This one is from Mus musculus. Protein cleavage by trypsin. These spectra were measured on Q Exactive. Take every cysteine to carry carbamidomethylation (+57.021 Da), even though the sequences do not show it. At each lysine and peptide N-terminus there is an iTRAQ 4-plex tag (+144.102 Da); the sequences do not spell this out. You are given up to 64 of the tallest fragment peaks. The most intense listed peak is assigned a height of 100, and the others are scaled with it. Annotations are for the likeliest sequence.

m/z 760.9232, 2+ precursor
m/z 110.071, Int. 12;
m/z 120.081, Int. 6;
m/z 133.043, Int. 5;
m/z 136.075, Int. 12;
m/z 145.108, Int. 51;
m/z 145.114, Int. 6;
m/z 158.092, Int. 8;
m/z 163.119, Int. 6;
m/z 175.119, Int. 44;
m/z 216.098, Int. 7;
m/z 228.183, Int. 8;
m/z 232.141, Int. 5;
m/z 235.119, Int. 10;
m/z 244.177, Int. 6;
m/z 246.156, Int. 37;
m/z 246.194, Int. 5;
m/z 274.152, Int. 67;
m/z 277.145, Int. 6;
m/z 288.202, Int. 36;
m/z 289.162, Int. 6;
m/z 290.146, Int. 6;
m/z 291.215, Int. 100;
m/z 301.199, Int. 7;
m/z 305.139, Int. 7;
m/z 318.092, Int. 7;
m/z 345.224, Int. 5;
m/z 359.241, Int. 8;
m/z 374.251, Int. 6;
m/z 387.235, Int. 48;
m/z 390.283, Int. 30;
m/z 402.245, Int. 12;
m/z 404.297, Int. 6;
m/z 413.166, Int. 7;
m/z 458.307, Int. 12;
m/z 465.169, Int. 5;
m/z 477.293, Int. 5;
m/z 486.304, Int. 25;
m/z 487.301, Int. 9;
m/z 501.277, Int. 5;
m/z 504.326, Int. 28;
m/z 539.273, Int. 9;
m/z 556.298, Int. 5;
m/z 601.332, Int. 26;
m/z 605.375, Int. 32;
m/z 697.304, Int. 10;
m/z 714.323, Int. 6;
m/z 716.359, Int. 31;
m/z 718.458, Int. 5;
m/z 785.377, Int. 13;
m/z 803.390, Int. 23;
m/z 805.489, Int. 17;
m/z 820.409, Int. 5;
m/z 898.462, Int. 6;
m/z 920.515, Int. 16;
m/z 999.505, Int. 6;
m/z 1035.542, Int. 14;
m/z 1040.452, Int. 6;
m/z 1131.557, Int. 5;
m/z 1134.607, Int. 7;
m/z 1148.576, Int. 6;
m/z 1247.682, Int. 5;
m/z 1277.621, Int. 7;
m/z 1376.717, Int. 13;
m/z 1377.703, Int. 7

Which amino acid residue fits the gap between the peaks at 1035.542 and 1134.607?
The spacing of 99.065 matches valine (V), whose residue mass is 99.068.

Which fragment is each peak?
[(145.108, "tag ion"), (216.098, "int TN"), (246.156, "a1+"), (274.152, "b1+"), (291.215, "y1+"), (318.092, "int DDS"), (359.241, "a2+"), (387.235, "b2+"), (390.283, "y2+"), (458.307, "a3+"), (486.304, "b3+"), (487.301, "y3-NH3+"), (504.326, "y3+"), (601.332, "b4+"), (605.375, "y4+"), (716.359, "b5+"), (718.458, "y5+"), (785.377, "b6-H2O+"), (803.390, "b6+"), (805.489, "y6+"), (898.462, "b7-H2O+"), (920.515, "y7+"), (999.505, "b8-H2O+"), (1035.542, "y8+"), (1131.557, "b9+"), (1134.607, "y9+")]

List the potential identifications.
ELVDDSITNVK
Confidence in the match: high
Not ruled out: -

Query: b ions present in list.
b1, b2, b3, b4, b5, b6 and b9.